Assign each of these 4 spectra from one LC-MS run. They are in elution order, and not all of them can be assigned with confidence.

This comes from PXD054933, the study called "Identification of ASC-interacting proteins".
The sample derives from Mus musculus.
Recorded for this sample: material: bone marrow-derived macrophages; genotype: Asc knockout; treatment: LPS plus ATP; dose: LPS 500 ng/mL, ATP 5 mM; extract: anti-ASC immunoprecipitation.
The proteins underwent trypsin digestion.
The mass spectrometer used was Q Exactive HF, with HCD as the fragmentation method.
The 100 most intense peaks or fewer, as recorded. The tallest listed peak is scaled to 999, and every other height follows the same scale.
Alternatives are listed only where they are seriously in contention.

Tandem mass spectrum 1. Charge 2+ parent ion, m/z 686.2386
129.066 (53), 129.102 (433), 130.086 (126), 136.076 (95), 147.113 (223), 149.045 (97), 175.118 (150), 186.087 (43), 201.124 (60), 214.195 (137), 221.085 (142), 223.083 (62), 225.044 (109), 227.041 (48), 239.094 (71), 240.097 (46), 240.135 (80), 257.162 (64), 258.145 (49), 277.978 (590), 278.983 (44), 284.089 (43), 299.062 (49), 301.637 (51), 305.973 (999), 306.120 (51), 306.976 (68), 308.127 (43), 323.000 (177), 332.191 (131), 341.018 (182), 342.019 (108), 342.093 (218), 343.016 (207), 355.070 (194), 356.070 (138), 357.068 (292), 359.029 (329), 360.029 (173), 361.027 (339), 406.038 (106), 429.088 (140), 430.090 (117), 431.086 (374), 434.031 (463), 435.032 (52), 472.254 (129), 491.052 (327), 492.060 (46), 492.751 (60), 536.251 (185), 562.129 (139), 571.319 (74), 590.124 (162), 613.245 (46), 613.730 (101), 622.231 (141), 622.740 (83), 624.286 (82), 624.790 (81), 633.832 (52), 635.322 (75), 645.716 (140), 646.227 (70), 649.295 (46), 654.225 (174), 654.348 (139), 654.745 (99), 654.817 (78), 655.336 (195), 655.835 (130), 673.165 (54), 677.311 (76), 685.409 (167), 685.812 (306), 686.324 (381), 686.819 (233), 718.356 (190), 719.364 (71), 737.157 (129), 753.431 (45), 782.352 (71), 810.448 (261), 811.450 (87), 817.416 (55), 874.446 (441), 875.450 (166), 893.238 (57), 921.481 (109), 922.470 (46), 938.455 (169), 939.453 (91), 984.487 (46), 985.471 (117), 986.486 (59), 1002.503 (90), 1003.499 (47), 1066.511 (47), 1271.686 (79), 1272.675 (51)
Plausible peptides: no reliable match

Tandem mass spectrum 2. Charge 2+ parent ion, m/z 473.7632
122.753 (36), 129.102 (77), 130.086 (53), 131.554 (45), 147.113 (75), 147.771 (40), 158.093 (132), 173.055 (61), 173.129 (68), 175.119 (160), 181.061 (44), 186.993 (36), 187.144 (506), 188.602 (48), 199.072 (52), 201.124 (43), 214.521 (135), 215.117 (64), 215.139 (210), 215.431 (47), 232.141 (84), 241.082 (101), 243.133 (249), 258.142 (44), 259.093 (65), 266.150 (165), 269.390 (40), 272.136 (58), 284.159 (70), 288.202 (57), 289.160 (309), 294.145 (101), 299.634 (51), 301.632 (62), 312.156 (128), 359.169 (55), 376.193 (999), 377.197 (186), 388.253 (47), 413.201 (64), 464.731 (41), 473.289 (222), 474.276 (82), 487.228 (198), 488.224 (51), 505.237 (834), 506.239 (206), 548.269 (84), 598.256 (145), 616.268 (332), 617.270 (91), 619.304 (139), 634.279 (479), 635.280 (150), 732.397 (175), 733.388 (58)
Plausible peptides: no reliable match

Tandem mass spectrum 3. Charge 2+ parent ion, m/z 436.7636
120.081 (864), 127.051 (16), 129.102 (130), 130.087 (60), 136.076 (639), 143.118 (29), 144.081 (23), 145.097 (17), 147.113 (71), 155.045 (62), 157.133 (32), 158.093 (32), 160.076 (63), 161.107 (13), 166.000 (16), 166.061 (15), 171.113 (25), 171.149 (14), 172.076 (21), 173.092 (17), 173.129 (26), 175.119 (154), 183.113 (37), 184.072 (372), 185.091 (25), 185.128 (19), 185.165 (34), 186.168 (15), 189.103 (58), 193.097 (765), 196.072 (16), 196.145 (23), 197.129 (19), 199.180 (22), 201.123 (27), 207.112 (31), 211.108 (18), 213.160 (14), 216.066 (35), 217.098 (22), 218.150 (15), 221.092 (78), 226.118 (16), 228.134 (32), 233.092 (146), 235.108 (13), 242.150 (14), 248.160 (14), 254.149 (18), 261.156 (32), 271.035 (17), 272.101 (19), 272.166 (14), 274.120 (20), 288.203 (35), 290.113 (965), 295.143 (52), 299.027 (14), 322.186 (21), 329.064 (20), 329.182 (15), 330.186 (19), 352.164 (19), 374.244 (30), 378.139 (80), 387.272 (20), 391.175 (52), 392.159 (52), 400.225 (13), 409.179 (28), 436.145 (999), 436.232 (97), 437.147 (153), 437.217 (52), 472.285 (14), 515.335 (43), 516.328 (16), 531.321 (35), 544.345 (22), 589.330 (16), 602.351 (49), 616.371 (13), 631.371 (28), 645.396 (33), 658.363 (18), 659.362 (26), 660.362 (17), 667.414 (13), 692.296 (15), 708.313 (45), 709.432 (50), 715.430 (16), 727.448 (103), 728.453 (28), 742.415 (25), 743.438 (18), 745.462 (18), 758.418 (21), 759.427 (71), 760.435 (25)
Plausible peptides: {"LNTGILNK": 0.65}
Fragment annotation: 147.113 [y1] | 261.156 [y2] | 374.244 [y3] | 544.345 [y5] | 645.396 [y6] | 228.134 [b2] | 329.182 [b3] | 129.102 [y1-H2O] | 130.087 [y1-NH3] | 742.415 [y7-NH3] | 211.108 [b2-NH3]

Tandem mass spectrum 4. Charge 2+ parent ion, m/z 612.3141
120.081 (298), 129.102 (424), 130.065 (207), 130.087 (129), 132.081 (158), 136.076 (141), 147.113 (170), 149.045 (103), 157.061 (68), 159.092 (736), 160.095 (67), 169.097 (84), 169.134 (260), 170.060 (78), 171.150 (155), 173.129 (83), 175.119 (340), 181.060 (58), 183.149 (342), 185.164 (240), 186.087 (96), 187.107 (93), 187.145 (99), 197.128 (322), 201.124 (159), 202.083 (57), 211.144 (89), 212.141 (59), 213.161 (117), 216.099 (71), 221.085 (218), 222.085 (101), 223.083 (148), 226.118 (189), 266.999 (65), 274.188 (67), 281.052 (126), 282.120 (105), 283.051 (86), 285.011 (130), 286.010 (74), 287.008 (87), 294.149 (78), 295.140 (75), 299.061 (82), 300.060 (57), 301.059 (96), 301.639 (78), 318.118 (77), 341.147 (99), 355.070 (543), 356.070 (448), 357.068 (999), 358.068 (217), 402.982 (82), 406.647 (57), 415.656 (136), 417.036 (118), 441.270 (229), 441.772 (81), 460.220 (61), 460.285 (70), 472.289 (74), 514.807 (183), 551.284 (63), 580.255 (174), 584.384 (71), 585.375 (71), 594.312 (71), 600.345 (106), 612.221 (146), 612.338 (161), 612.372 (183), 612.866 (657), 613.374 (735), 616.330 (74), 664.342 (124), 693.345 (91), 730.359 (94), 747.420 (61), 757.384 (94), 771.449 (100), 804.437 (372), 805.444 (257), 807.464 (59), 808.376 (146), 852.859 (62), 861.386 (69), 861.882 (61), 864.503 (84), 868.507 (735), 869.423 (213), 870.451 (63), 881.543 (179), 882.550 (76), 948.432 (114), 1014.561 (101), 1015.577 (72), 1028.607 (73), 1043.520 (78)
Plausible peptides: unassigned